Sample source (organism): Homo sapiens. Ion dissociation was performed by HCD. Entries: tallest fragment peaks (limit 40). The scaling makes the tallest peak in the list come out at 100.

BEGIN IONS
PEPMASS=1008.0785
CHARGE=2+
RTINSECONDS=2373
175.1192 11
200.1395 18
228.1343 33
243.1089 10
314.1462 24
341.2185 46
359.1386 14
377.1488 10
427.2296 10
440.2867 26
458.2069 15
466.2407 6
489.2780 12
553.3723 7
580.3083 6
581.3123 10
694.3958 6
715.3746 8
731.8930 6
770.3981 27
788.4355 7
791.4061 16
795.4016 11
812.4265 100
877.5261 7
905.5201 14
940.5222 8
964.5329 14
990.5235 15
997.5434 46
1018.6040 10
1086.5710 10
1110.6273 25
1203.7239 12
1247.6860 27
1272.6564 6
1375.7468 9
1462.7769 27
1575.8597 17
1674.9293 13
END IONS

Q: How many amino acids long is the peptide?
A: 18 residues long.

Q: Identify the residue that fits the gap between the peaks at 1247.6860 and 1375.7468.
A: The two peaks differ by 128.0608; this matches glutamine (Q), residue mass 128.0586.

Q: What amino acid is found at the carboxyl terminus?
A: Arginine, R.

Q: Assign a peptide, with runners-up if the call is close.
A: NLIVLSQHLGKPPEVTNR (99%)

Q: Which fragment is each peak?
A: 175.1192 y1; 200.1395 a2; 228.1343 b2; 341.2185 b3; 440.2867 b4; 466.2407 int. LSQH; 489.2780 y4; 553.3723 b5; 715.3746 y6; 731.8930 y13^2; 788.4355 y14^2; 795.4016 y7-NH3; 812.4265 y7; 877.5261 a8; 905.5201 b8; 940.5222 y8; 997.5434 y9; 1018.6040 b9; 1110.6273 y10; 1203.7239 b11; 1247.6860 y11; 1375.7468 y12; 1462.7769 y13; 1575.8597 y14; 1674.9293 y15

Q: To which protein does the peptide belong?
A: Coatomer subunit epsilon (COPE, O14579), residues 255 to 272.